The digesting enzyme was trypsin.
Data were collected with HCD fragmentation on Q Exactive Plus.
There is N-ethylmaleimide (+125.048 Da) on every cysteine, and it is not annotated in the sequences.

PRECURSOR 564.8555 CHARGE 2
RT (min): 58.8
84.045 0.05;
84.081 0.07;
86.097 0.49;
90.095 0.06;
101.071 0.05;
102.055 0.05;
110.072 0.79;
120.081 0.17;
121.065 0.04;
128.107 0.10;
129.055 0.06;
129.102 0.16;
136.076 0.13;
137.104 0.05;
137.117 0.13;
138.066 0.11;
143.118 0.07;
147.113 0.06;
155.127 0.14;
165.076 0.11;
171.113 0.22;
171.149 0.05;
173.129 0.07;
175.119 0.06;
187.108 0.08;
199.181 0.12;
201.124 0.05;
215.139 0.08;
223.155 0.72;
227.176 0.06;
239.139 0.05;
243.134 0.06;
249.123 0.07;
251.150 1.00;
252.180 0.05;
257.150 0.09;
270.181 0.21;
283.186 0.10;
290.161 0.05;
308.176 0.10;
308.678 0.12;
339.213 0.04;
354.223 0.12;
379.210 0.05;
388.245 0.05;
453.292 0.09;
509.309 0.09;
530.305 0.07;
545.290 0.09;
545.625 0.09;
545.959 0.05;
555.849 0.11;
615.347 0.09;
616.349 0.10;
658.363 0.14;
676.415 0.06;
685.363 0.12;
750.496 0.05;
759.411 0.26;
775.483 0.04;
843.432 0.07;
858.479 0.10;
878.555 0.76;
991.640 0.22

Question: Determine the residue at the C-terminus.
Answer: Lysine [K].

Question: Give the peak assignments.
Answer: 155.13 = y1 | 283.19 = y3 | 354.22 = y4 | 453.29 = y5 | 750.50 = y8 | 878.56 = y10 | 991.64 = y11 | 251.15 = b2 | 379.21 = b4 | 676.42 = b7 | 775.48 = b8 | 388.25 = b8++ | 137.12 = y1-H2O | 290.16 = b3-H2O | 223.16 = a2 | 555.85 = precursor-H2O++ | 143.12 = LG-CO internal | 171.11 = LG internal | 199.18 = LI-CO internal | 227.18 = LI internal | 86.10 = imm(L/I) | 110.07 = imm(H)

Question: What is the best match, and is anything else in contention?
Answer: HLGAALIVAGAK(+8)
Confidence in the match: high